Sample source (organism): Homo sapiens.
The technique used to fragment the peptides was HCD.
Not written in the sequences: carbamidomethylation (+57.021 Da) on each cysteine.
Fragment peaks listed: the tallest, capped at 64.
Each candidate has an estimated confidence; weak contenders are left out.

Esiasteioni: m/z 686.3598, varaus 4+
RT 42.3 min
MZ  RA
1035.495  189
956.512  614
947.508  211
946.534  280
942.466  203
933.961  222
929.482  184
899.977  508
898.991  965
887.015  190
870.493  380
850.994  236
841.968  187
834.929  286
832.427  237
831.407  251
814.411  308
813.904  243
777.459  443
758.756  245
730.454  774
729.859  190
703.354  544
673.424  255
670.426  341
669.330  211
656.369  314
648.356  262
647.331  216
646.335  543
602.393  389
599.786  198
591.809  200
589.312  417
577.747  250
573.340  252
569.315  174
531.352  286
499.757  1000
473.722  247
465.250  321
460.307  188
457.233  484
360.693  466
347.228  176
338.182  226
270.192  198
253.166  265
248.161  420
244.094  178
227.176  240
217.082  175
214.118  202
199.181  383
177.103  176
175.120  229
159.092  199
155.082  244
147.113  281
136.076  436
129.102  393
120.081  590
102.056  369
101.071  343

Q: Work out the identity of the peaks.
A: [(147.113, "y1"), (248.161, "y2"), (347.228, "y3"), (460.307, "y4"), (531.352, "y5"), (602.393, "y6"), (673.424, "y7"), (730.454, "y8"), (946.534, "y10"), (777.459, "y15^2+"), (841.968, "y16^2+"), (870.493, "y17^2+"), (898.991, "y18^2+"), (956.512, "y19^2+"), (270.192, "b2"), (589.312, "b5"), (646.335, "b6"), (703.354, "b7"), (831.407, "b8"), (473.722, "b9^2+"), (729.859, "b14^2+"), (834.929, "b16^2+"), (942.466, "b18^2+"), (1035.495, "b20^2+"), (832.427, "b25^3+"), (129.102, "y1-H2O"), (929.482, "y10-NH3"), (465.250, "y10-NH3^2+"), (947.508, "y19-H2O^2+"), (253.166, "b2-NH3"), (933.961, "b18-NH3^2+"), (214.118, "internal AAA"), (217.082, "internal SE"), (244.094, "internal QD"), (101.071, "imm Q"), (102.056, "imm E"), (120.081, "imm F")]

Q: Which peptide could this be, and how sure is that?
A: LRDGFGGQDGGELRPLQSEGAAALVTK
Assignment confidence: 99%